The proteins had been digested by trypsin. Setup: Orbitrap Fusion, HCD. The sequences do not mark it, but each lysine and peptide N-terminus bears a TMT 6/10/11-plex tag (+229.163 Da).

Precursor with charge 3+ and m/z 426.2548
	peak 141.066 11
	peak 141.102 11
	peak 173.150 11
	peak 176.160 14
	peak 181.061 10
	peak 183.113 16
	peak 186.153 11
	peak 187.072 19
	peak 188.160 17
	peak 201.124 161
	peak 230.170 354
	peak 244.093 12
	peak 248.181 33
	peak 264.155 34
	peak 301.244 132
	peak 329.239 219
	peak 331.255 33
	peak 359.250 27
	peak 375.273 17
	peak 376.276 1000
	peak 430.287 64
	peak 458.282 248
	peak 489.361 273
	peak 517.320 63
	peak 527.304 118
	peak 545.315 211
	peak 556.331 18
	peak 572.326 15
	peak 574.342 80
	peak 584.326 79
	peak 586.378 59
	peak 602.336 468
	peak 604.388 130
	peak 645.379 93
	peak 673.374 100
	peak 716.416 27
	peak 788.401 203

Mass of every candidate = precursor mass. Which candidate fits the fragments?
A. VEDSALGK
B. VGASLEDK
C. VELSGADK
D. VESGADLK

D fits best.

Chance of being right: 99%
Matched peaks: 376.276 is y1; 602.336 is b4; 230.170 is whole tag; 489.361 is y2; 458.282 is b2; 329.239 is b1; 545.315 is b3; 788.401 is b6; 301.244 is a1; 604.388 is y3; 527.304 is b3-H2O; 673.374 is b5; 645.379 is a5; 574.342 is a4; 584.326 is b4-H2O; 430.287 is a2; 517.320 is a3; 586.378 is y3-H2O; 359.250 is y1-NH3; 187.072 is internal AD; 244.093 is internal GAD